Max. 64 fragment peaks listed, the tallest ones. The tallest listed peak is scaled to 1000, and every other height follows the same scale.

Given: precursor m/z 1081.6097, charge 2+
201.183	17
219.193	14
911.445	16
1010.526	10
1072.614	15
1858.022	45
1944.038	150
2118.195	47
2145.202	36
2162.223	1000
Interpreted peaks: y9 = 911.445 | y10 +V = 1010.526 | precursor-H2O++ = 1072.614 | precursor = 2162.223
Top hit: TGK(itraq8)EK(itraq8)VTSGSTTTTR
Certainty: 0.60
Not ruled out: none

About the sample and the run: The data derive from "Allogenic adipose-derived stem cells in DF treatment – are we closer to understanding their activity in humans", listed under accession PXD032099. Taxon: Homo sapiens. The sample: material: wound scraping; clinical group: neuropathic diabetic foot ulcer. The sample was digested using trypsin. Acquisition was done on Q Exactive. These are deconvoluted peaks, so an ion of higher charge, the precursor included, can appear at its 1+ m/z.